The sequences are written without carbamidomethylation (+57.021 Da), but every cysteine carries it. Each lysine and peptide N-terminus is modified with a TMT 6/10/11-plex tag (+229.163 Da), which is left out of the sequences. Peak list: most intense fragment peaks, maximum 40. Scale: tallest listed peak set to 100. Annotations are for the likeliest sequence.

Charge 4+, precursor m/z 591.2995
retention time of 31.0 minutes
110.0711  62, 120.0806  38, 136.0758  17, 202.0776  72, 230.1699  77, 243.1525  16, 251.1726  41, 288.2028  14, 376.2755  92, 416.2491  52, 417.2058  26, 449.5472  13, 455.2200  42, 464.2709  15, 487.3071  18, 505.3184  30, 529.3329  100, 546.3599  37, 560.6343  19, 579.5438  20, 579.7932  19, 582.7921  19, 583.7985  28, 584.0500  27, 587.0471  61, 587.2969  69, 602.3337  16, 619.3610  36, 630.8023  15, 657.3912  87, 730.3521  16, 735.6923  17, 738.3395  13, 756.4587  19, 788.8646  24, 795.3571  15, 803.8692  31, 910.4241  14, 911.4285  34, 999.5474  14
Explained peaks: no assignments
Matches: unidentified
Observed mass: 2361.169 Da

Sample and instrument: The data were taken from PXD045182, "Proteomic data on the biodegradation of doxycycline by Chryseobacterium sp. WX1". The biological material was derived from Chryseobacterium sp. P567. Sample details: strain: WX1; material: cells; time: 24 h; medium: doxycycline degradation medium. Digestion: trypsin. Measured on Orbitrap Exploris 480 (HCD).